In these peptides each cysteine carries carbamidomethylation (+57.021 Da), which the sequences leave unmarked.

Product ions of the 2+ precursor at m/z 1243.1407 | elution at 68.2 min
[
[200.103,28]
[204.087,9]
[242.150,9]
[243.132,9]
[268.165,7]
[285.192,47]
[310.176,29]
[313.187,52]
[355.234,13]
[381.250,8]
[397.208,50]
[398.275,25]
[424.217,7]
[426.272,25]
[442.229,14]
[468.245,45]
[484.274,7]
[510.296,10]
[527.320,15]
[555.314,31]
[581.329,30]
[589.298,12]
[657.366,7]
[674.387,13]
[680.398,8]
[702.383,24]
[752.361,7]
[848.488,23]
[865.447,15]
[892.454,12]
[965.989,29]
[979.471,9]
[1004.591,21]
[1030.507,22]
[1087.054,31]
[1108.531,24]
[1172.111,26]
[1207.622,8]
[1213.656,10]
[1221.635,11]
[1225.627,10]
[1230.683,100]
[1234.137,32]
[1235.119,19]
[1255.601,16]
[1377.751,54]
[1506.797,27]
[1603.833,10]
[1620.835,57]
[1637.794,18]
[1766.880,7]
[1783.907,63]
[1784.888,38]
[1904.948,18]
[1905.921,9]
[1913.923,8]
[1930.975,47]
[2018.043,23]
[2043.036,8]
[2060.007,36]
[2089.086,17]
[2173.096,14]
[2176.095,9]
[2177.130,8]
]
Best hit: AAGLLEFYNEFPERPAVIASYK - secure
Mods: none; Molecular formula: C117H173N27O33; Calculated mass: 2484.2689 Da; Explained intensity: 86%; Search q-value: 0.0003; Protein match: Deltamethrin resistance protein prag01 domain-containing protein (PSYICH_LOCUS4115, A0A9P0CMH2); Organism: Psylliodes chrysocephalus; Measured neutral mass: 2484.267 Da; Order not shown by the fragments: P12-E13, P15-A16, Y21-K22
Matched peaks: 1230.683 y11; 1783.907 y15; 1620.835 y14; 1377.751 y12; 313.187 b4; 397.208 y3; 1930.975 y16; 285.192 a4; 468.245 y4; 2060.007 y17; 1234.137 prec-H2O^2; 555.314 b6; 1087.054 y18^2; 581.329 y5; 310.176 y2; 965.989 y16^2; 200.103 b3; 1506.797 y13; 1172.111 y20^2; 398.275 a5; 426.272 b5; 702.383 b7; 1108.531 b10; 848.488 y8; 2018.043 b18; 1030.507 y17^2; 1004.591 y9; 1637.794 b14; 1904.948 b17; 2089.086 b19; 1255.601 b11; 527.320 a6; 865.447 b8; 2173.096 y18; 355.234 internal AGLL; 674.387 a7; 892.454 y15^2; 1213.656 y11-NH3; 2176.095 b20; 242.150 internal AGL; 243.132 internal LE; 381.250 internal PAVI; 680.398 y6; 1207.622 y21^2; 268.165 internal PAV; 1766.880 y15-NH3

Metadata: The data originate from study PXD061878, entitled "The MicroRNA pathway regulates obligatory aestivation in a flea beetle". organism=Psylliodes chrysocephalus. Experimental condition: material: whole body, adult females (pool of 4). The protease used was trypsin. The instrument was Q Exactive, and the fragmentation method was HCD.